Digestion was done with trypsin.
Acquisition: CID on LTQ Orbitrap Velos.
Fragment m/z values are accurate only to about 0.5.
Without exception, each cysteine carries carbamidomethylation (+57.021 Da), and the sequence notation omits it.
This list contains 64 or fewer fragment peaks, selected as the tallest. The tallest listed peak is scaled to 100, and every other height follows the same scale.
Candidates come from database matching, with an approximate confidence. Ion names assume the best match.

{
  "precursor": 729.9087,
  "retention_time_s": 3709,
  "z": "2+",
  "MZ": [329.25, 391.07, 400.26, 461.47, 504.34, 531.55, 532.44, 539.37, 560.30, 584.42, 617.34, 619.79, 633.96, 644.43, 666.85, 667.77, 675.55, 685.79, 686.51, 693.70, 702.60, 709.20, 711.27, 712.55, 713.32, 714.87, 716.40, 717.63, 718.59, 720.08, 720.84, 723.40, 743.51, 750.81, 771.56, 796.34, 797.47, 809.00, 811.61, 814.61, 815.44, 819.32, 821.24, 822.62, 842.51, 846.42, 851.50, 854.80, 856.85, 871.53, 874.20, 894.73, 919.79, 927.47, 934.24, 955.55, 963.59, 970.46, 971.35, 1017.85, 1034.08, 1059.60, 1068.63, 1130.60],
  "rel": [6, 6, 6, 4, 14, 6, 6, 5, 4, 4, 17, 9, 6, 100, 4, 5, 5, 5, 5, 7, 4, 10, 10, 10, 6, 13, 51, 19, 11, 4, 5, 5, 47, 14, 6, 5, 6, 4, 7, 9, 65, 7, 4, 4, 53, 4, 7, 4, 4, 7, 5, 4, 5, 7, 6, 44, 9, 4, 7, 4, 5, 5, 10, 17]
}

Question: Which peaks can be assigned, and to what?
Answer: 329.25 y(3); 400.26 y(4); 644.43 y(6); 743.51 y(7); 842.51 y(8); 955.55 y(9); 1068.63 y(10); 391.07 b(4); 504.34 b(5); 617.34 b(6); 716.40 b(7); 815.44 b(8); 1059.60 b(10); 1130.60 b(11); 797.47 b(8)-H2O

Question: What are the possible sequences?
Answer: DAGFIIVVPFAPGR
Confidence in the match: very high
Could also be: none close

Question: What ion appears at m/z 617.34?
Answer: Ion b(6) is the peak at m/z 617.34: the first 6 residues (DAGFII), charge 1+.